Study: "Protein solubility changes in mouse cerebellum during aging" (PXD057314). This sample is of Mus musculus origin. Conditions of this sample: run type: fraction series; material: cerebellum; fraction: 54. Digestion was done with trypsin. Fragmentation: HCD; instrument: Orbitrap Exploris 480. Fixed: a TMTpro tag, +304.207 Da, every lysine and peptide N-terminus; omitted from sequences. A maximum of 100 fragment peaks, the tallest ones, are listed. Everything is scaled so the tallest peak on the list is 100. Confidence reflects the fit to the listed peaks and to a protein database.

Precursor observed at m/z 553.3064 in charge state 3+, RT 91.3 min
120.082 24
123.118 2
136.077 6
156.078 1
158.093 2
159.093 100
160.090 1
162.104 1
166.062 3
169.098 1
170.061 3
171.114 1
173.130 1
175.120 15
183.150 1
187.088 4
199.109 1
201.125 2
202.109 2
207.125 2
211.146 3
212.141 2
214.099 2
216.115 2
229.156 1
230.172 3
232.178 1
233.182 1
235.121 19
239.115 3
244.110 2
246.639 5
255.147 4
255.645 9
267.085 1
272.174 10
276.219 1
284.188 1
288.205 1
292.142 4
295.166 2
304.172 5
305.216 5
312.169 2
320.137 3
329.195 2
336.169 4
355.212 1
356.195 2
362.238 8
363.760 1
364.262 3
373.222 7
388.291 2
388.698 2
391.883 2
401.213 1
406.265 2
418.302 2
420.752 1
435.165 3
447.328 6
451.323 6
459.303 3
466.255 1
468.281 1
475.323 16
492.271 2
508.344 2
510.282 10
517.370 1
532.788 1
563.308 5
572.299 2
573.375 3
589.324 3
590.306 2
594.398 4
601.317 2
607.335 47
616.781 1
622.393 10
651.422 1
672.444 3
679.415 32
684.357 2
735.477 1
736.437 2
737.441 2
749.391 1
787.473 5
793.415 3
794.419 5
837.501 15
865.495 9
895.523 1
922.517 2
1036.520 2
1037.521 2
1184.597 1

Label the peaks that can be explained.
175.120 y1 +R, 272.174 y2 +P, 373.222 y3 +T, 510.282 y4 +H, 255.645 y4(2+), 607.335 y5 +P, 304.172 y5(2+), 793.415 y6 +W, 1036.520 y8 +GW, 362.238 b1 +G, 475.323 b2 +L, 622.393 b3 +F, 679.415 b4 +G, 865.495 b5 +W, 158.093 y1-NH3, 255.147 y2-NH3, 355.212 y3-H2O, 356.195 y3-NH3, 492.271 y4-H2O, 246.639 y4-H2O(2+), 589.324 y5-H2O, 590.306 y5-NH3, 295.166 y5-H2O(2+), 388.698 y6-NH3(2+), 447.328 a2, 594.398 a3, 651.422 a4, 837.501 a5, 171.114 TP-CO internal, 199.109 TP internal, 207.125 PH-CO internal, 216.115 GW-CO internal, 235.121 PH internal, 239.115 HT internal, 244.110 GW internal, 336.169 PHT internal, 120.082 immonium F, 159.093 immonium W, 305.216 cleaved tag

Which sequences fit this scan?
GLFGWWPHTPR
P(correct): 99%

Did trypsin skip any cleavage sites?
None were missed.

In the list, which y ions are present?
y1, y2, y3, y4, y5, y6 and y8.

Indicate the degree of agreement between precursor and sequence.
Using the theoretical m/z of 553.3023, one obtains an error of +7.5 ppm.

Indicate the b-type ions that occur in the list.
b1, b2, b3, b4 and b5.